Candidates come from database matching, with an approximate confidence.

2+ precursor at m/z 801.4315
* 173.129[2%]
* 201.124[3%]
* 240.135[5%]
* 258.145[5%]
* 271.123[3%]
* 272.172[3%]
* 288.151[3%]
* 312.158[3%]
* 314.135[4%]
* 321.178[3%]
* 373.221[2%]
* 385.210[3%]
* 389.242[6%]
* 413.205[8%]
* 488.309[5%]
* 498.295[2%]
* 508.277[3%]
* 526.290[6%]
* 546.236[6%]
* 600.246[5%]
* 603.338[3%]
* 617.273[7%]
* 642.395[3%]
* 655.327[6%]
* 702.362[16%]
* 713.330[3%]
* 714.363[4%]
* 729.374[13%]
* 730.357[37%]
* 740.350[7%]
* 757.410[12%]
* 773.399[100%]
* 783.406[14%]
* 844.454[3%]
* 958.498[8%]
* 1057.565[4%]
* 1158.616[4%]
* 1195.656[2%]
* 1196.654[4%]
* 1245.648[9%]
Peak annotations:
- y2 +PR, 272.172
- y3 +T, 373.221
- y6 +GVL, 642.395
- y8 +SD, 844.454
- y9 +N, 958.498
- y10 +V, 1057.565
- y11 +T, 1158.616
- y12 +S, 1245.648
- b3 +GVT, 258.145
- b3-H2O, 240.135
Proposed peptide: GVTVSTVNSDGVLTPR (firm, 99%)
Mods: none
Theoretical neutral mass: 1600.8420 Da
Mass error: +4.0 ppm
Share of listed intensity explained: 14%
Bonds covered: 9 of 15
Species: Bombyx mori
Precursor neutral mass: 1600.848 Da
Order not fixed by the main ion series: G1-T3, S9-D10, G11-L13, P15-R16

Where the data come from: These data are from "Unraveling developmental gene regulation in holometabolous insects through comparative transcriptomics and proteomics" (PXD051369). The biological source of the sample is Bombyx mori. Conditions of this sample: material: whole animal; time: pupa, day 3 post-pupation; stage: pupa. The proteins were cleaved with trypsin. Acquired on Orbitrap Exploris 480 with HCD.